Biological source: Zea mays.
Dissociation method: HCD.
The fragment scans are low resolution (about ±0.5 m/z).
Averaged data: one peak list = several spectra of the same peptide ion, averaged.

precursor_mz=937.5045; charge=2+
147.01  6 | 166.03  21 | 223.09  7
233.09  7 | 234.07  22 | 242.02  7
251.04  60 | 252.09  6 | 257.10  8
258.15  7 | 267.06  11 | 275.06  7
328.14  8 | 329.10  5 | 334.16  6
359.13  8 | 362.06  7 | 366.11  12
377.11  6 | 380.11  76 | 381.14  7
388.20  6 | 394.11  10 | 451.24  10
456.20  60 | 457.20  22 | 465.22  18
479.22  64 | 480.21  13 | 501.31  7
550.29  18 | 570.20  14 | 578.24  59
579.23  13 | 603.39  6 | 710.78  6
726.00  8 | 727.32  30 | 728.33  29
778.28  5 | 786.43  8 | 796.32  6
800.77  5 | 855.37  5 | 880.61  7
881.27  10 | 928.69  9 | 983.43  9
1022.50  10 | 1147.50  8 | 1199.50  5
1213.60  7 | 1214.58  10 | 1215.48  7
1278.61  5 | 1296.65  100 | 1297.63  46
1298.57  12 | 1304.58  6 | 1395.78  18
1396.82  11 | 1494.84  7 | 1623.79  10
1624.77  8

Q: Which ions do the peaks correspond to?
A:
* 147.01 = y1
* 275.06 = y2
* 388.20 = y3
* 501.31 = y4
* 727.32 = y6
* 855.37 = y7
* 983.43 = y8
* 1199.50 = y10
* 1296.65 = y11
* 1395.78 = y12
* 1494.84 = y13
* 1623.79 = y14
* 881.27 = y15^2+
* 251.04 = b2
* 380.11 = b3
* 479.22 = b4
* 578.24 = b5
* 1147.50 = b10
* 257.10 = y2-H2O
* 1278.61 = y11-H2O
* 233.09 = b2-H2O
* 234.07 = b2-NH3
* 362.06 = b3-H2O
* 223.09 = a2
* 451.24 = a4
* 550.29 = a5
* 928.69 = precursor-H2O^2+
* 381.14 = b3 isotope
* 480.21 = b4 isotope
* 579.23 = b5 isotope
* 1297.63 = y11 isotope
* 1396.82 = y12 isotope
* 1624.77 = y14 isotope

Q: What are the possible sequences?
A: IHEVVPTDQQPELLQK
Est. probability: 0.99

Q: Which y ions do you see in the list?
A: y1, y2, y3, y4, y6, y7, y8, y10, y11, y12, y13, y14 and y15.

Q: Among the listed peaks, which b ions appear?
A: b2, b3, b4, b5 and b10.